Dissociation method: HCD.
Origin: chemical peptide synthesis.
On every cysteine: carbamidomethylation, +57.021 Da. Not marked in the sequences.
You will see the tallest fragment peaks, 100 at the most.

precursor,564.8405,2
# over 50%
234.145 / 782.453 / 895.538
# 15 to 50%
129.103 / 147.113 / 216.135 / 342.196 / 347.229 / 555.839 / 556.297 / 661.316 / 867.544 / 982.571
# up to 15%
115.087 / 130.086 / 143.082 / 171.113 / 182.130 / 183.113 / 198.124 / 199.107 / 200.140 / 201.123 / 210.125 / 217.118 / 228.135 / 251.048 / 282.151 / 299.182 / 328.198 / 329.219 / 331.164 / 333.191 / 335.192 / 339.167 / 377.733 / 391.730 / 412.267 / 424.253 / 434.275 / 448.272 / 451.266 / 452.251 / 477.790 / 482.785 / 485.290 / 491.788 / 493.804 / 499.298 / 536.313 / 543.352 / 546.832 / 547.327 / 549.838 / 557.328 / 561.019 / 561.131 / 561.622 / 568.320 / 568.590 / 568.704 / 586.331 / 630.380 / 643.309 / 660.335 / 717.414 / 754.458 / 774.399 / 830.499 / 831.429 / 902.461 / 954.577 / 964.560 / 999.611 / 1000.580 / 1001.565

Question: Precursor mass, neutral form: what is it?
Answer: 1127.666 Da; that is (m/z − 1.00728) times 2.

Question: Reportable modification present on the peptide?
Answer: Negative.

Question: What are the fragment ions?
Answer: 115.09 -> a2, 129.10 -> y1-H2O, 130.09 -> y1-NH3, 143.08 -> b2, 147.11 -> y1, 183.11 -> internal IS-H2O, 201.12 -> internal IS, 216.14 -> y2-H2O, 217.12 -> y2-NH3, 234.15 -> y2, 299.18 -> b3, 329.22 -> y3-H2O, 333.19 -> b7-H2O^2, 342.20 -> b7^2, 347.23 -> y3, 391.73 -> b8^2, 412.27 -> b4, 448.27 -> b9^2, 482.79 -> b10-H2O^2, 485.29 -> y9-NH3^2, 491.79 -> b10^2, 493.80 -> y9^2, 499.30 -> b5, 543.35 -> y5, 555.84 -> parent-H2O^2, 568.32 -> b6-H2O, 586.33 -> b6, 630.38 -> y6, 717.41 -> y7, 754.46 -> a8, 782.45 -> b8, 830.50 -> y8, 867.54 -> a9, 895.54 -> b9, 954.58 -> a10, 964.56 -> b10-H2O, 982.57 -> b10

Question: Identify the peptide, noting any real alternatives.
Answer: AARISSPVISK (almost certain, 99%)

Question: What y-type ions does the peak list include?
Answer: y1, y2, y3, y5, y6, y7, y8 and y9.

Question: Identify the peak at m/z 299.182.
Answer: The ion b3 accounts for m/z 299.182: the first 3 residues (AAR), charge 1+.

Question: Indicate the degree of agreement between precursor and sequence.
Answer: A theoretical m/z of 564.8404 puts the error at +0.2 ppm.

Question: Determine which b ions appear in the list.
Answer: b2, b3, b4, b5, b6, b7, b8, b9 and b10.